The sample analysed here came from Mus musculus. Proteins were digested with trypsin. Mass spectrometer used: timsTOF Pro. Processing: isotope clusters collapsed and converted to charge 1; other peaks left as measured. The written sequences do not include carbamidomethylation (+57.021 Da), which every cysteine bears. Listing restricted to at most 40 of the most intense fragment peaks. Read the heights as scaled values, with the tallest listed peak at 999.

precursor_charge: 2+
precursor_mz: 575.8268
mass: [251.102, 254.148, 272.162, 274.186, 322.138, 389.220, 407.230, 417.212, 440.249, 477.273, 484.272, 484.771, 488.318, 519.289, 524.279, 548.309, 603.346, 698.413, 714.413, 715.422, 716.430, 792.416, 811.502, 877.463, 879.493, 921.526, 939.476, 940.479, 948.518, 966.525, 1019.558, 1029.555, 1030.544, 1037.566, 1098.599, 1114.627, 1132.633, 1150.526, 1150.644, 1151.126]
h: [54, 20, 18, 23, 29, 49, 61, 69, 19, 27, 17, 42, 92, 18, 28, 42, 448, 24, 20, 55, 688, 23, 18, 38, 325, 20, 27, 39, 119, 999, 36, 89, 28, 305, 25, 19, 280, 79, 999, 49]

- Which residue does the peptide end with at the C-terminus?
  It is arginine (R).

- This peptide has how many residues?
  The peptide is 9 residues long.

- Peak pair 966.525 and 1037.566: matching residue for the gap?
  They sit 71.041 apart, and that matches alanine (A) (residue mass 71.037).

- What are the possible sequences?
  * LASYLDK[hydroxyisobutyryl]VR, 90%

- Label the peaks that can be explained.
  {"274.186": "y(2)", "488.318": "y(3)", "603.346": "y(4)", "716.430": "y(5)", "879.493": "y(6)", "440.249": "y(6)++", "966.525": "y(7)", "1037.566": "y(8)", "519.289": "y(8)++", "272.162": "b(3)", "548.309": "b(5)", "877.463": "b(7)", "698.413": "y(5)-H2O", "948.518": "y(7)-H2O", "1019.558": "y(8)-H2O", "254.148": "b(3)-H2O", "417.212": "b(4)-H2O", "1150.644": "parent", "251.102": "internal SY", "322.138": "internal ASY"}

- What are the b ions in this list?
  b3, b5 and b7.

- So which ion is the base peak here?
  The peak at m/z 966.525 belongs to y(7), i.e. the last 7 residues (SYLDKVR), charge 1+.